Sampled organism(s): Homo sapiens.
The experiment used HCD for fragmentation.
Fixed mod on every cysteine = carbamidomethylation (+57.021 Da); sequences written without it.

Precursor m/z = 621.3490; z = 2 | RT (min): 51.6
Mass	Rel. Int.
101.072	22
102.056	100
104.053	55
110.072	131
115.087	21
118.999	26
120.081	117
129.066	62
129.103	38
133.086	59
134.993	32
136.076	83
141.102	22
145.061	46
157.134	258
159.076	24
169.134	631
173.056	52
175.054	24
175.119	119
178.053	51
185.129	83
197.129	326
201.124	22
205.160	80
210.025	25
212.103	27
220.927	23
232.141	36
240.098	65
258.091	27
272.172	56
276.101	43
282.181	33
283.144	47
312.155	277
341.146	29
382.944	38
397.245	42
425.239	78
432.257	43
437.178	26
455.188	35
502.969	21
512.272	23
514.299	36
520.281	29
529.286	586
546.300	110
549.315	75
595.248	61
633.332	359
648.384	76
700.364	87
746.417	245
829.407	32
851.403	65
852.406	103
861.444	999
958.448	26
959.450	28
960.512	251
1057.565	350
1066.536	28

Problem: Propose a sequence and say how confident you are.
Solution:
* ALPVDLSNSGIR (firm, 99%)

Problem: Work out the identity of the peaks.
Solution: 145.061 int. SG, 157.134 a2, 169.134 int. PV-28, 175.119 y1, 185.129 b2, 197.129 int. PV, 201.124 int. LS, 282.181 b3, 312.155 int. PVD, 425.239 int. LPVD, 432.257 y4, 512.272 int. PVDLS, 520.281 y10-18^2, 529.286 y10^2, 546.300 y5, 633.332 y6, 746.417 y7, 861.444 y8, 960.512 y9, 1057.565 y10

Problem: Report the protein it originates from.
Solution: E3 ubiquitin-protein ligase Arkadia (RNF111, Q6ZNA4), residues 564 to 575.

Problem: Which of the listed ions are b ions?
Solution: b2 and b3.